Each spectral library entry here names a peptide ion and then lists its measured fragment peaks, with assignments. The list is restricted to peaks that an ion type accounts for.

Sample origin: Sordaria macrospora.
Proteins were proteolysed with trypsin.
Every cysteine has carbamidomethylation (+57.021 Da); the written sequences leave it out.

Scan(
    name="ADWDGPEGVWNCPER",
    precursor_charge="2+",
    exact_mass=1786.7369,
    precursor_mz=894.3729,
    mzs=np.array([155.081, 159.077, 159.091, 175.119, 187.071, 199.107, 227.102, 302.112, 373.150, 384.187, 401.213, 488.176, 545.195, 561.245, 622.278, 675.286, 828.300, 844.336, 861.363, 909.370, 960.435, 1017.453, 1146.500, 1243.548, 1300.566, 1301.569, 1398.585, 1415.583]),
    intensities=np.array([8, 3, 74, 15, 6, 3, 5, 21, 3, 3, 42, 7, 3, 33, 3, 44, 3, 6, 100, 3, 22, 62, 4, 54, 42, 62, 7, 9]),
    ann=["internal GP", "a2", "immonium W", "y1", "b2", "internal PE-CO", "internal PE", "internal DW", "b3", "y3-NH3", "y3", "b4", "b5", "y4", "y10(2+)", "y5", "b8", "y6-NH3", "y6", "b9-H2O", "y7", "y8", "y9", "y10", "y11", "y11 13C", "y12-NH3", "y12"]
)
Est. probability: 99%

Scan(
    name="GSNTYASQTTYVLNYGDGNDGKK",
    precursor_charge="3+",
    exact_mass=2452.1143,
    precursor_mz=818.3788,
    mzs=np.array([198.087, 202.083, 216.097, 228.134, 237.123, 259.103, 265.119, 332.228, 342.140, 360.151, 505.200, 576.247, 577.227, 618.322, 733.350, 772.364, 790.370, 930.428, 935.408, 953.431, 957.436, 965.951, 993.439, 1049.446, 1050.447, 1067.474, 1157.490, 1162.532, 1163.533, 1180.559, 1262.605, 1279.624, 1442.688, 1543.724, 1644.761]),
    intensities=np.array([8, 3, 27, 3, 8, 6, 7, 15, 20, 25, 16, 6, 4, 40, 13, 3, 74, 7, 3, 61, 3, 11, 3, 3, 24, 89, 3, 3, 23, 100, 5, 60, 37, 17, 10]),
    ann=["internal NT-H2O", "internal SN", "internal NT", "internal LN", "internal TY-CO", "b3", "internal TY", "y3", "b4-H2O", "b4", "b5-H2O", "b6-H2O", "b6-NH3", "y6", "y7", "y14(2+)", "y8", "y17(2+)", "y9-H2O", "y9", "y18-NH3(2+)", "y18(2+)", "b10-H2O", "y10-H2O", "y10-NH3", "y10", "b11-NH3", "y11-H2O", "y11-NH3", "y11", "y12-NH3", "y12", "y13", "y14", "y15"]
)
Est. probability: 99%